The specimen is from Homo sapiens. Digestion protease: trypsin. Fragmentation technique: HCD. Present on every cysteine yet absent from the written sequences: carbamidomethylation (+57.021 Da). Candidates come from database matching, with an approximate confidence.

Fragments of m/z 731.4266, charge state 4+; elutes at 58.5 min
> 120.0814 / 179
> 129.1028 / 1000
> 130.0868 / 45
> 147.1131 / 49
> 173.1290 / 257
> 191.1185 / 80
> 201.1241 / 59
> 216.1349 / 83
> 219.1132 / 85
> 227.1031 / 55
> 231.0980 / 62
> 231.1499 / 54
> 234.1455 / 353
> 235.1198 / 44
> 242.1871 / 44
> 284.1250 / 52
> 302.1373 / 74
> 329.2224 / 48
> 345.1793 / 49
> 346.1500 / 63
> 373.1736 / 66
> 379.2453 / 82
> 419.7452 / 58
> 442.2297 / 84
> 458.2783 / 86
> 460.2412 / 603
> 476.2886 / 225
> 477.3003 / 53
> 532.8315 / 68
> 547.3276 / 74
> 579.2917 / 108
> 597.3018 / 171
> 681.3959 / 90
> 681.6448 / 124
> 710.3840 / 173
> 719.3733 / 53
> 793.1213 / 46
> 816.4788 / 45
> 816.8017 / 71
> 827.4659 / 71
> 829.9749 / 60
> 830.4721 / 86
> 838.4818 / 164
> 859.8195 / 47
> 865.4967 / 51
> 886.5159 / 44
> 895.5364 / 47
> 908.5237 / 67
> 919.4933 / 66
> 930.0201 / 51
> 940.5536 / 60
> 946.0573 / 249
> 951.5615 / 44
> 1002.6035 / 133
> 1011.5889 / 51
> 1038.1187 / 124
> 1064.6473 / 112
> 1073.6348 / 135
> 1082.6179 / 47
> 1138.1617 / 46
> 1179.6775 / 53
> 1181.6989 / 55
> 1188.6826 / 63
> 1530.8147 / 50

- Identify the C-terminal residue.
  The residue is lysine (K).

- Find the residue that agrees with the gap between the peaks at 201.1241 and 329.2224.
  A gap of 128.0983 fits lysine (K), residue mass 128.0950.

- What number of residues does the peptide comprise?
  Length: 26 residues.

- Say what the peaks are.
  y1 +K 147.1131, y2 +S 234.1455, y4 +PE 460.2412, y5 +H 597.3018, y6 +L 710.3840, y7 +K 838.4818, y7++ 419.7452, y8 +I 951.5615, y9 +L 1064.6473, y9++ 532.8315, y10 +D 1179.6775, y15++ 895.5364, y16++ +T 946.0573, y17++ +I 1002.6035, y18++ +A 1038.1187, y19++ +A 1073.6348, y20++ +E 1138.1617, y21++ +T 1188.6826, y22+++ +A 816.4788, y23+++ +F 865.4967, y24++++ +K 681.3959, b2 +SL 201.1241, b3 +K 329.2224, b4 +F 476.2886, b5 +A 547.3276, b9 919.4933, b17++ 930.0201, y1-H2O 129.1028, y1-NH3 130.0868, y2-H2O 216.1349, y3-H2O 345.1793, y4-H2O 442.2297, y5-H2O 579.2917, y14-H2O++ 829.9749, y14-NH3++ 830.4721, y15-H2O++ 886.5159, b4-H2O 458.2783, a2 173.1290, int. FA-CO 191.1185, int. FA 219.1132, int. PE 227.1031, int. TE 231.0980, int. HP 235.1198, int. LK 242.1871, int. ATE-H2O 284.1250, int. ATE 302.1373, int. ATEA 373.1736, int. KLH 379.2453, imm. F 120.0814, y24++++ isotope 681.6448

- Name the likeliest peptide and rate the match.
  1. SLKFATEAAITILRIDDLIKLHPESK	0.99